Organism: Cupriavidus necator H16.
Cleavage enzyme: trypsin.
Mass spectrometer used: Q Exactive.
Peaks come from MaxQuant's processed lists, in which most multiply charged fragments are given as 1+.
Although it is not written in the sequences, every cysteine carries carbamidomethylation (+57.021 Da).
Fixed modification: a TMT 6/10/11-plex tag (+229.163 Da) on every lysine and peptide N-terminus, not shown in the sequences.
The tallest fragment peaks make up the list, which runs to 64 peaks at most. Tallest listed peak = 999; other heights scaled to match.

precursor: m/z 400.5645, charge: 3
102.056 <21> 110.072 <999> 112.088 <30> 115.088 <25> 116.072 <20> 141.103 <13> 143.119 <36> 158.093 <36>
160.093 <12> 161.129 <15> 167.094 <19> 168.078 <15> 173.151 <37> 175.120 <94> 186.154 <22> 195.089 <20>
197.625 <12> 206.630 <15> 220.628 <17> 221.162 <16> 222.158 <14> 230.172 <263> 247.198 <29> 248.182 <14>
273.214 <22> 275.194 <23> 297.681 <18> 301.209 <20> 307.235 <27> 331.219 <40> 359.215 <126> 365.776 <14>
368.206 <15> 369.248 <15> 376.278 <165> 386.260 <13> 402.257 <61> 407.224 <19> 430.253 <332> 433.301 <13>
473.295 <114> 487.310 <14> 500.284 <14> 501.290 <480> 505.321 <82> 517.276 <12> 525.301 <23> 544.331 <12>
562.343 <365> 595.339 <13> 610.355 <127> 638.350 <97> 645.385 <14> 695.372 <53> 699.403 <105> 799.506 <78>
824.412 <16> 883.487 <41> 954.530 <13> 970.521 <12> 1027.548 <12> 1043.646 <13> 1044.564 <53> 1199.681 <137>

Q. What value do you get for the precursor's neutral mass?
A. A neutral mass of 1198.672 Da follows from (m/z − 1.00728) × 3.

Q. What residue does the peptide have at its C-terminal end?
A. Lysine, symbol K.

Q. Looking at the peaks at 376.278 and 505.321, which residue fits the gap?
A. The observed gap, 129.043, agrees with the residue mass of glutamate (E), 129.043.

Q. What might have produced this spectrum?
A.
1. EAAHGEK - 99%

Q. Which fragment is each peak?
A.
376.278 → y1
505.321 → y2
562.343 → y3
699.403 → y4
359.215 → b1
430.253 → b2
501.290 → b3
638.350 → b4
695.372 → b5
824.412 → b6
487.310 → y2-H2O
544.331 → y3-H2O
331.219 → a1
402.257 → a2
473.295 → a3
610.355 → a4
1199.681 → prec
167.094 → internal HG-CO
195.089 → internal HG
102.056 → imm. E
110.072 → imm. H
230.172 → cleaved tag